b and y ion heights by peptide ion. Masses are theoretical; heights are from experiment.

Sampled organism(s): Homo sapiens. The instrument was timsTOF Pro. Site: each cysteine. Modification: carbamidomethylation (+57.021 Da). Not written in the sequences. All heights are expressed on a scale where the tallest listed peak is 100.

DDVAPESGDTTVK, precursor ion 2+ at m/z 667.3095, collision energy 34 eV
330.130 = 81 [b3]
401.167 = 78 [b4]
620.325 = 27 [y6]
707.357 = 84 [y7]
836.400 = 100 [y8]
933.452 = 72 [y9]
1004.490 = 49 [y10]
1187.506 = 64 [b12]

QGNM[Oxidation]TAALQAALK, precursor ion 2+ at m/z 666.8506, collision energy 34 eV
260.197 = 100 [y2]
331.234 = 96 [y3]
447.166 = 83 [b4]
530.330 = 54 [y5]
548.213 = 77 [b5]
643.414 = 59 [y6]
690.288 = 19 [b7]
714.451 = 65 [y7]
785.488 = 36 [y8]
886.536 = 73 [y9]
1073.504 = 65 [b11]
1186.589 = 56 [b12]
1204.635 = 64 [y12]

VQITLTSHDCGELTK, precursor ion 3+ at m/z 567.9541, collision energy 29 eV
442.266 = 100 [b4]
480.216 = 8 [y8++]
547.309 = 84 [y5]
574.256 = 61 [y10++]
630.798 = 93 [y11++]
681.322 = 90 [y12++]
707.339 = 47 [y6]
737.864 = 76 [y13++]
801.893 = 67 [y14++]
822.366 = 91 [y7]
1046.457 = 57 [y9]

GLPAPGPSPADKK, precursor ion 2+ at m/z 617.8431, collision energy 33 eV
268.166 = 76 [b3]
677.362 = 25 [b8]
896.484 = 93 [y9]
967.521 = 100 [y10]
1064.573 = 41 [y11]

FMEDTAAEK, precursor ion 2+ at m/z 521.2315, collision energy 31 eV
276.155 = 25 [y2]
347.193 = 22 [y3]
408.159 = 6 [b3]
418.230 = 41 [y4]
519.277 = 41 [y5]
634.304 = 18 [y6]
763.347 = 100 [y7]
894.387 = 35 [y8]